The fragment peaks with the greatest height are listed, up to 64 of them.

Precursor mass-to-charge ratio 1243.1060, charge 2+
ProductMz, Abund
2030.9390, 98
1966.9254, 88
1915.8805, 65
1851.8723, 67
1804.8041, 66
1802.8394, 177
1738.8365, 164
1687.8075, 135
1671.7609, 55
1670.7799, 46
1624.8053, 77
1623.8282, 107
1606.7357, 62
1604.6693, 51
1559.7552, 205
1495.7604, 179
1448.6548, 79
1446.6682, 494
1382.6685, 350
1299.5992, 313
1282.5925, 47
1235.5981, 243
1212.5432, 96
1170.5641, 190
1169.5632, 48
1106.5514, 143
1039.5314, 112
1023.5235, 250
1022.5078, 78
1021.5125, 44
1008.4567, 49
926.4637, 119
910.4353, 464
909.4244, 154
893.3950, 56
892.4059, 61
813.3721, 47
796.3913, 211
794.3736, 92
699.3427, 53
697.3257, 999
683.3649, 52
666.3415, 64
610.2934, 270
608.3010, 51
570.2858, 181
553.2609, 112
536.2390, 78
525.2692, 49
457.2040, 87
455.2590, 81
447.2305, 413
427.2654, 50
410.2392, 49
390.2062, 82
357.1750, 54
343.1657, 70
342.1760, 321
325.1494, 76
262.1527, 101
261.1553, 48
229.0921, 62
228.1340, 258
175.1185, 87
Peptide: INNLDLDQLFEM[+15.9949]LNVSYGQSR
Confidence in the match: 99%
Mods: oxidation on M12
Calculated monoisotopic mass: 2484.1955 Da
From protein: 3-hydroxyisobutyrate dehydrogenase (BATR1942_02815, A0ABM5LUM6)
Species: Bacillus atrophaeus
Explained peaks: y1 (175.1185); b2 (228.1340); int. NN (229.0921); y2 (262.1527); b3-NH3 (325.1494); b3 (342.1760); int. LDQ (357.1750); y3 (390.2062); a4 (427.2654); y4 (447.2305); b4 (455.2590); int. NNLD (457.2040); b5-NH3 (553.2609); b5 (570.2858); y5 (610.2934); b6-NH3 (666.3415); b6 (683.3649); y6 (697.3257); y7 (796.3913); y8-NH3 (893.3950); b8-NH3 (909.4244); y8 (910.4353); b8 (926.4637); b9-H2O (1021.5125); b9-NH3 (1022.5078); y9 (1023.5235); b9 (1039.5314); y10-CH4SO (1106.5514); b10-NH3 (1169.5632); y10 (1170.5641); y11-CH4SO (1235.5981); y11-NH3 (1282.5925); y11 (1299.5992); y12-CH4SO (1382.6685); y12 (1446.6682); y13-CH4SO (1495.7604); y13 (1559.7552); y14-NH3 (1670.7799); y14 (1687.8075); y15-CH4SO (1738.8365); y15 (1802.8394); y17 (2030.9390)
Further peaks fit a co-eluting peptide: QAELVVKEEGTVEEGNTVVLDFEGFVDGEAFEGGK, 3+, precursor 1243.27. Ions: y3 (261.1553); y6 (608.3010); y10 (1008.4567); y12 (1212.5432)

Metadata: Sample origin: Bacillus atrophaeus ATCC 9372. Conditions of this sample: strain: ATCC 9372; material: spores; extract: SDS-PAGE single band, trypsin digest. Protein digestion was performed with trypsin. Measured on Q Exactive HF.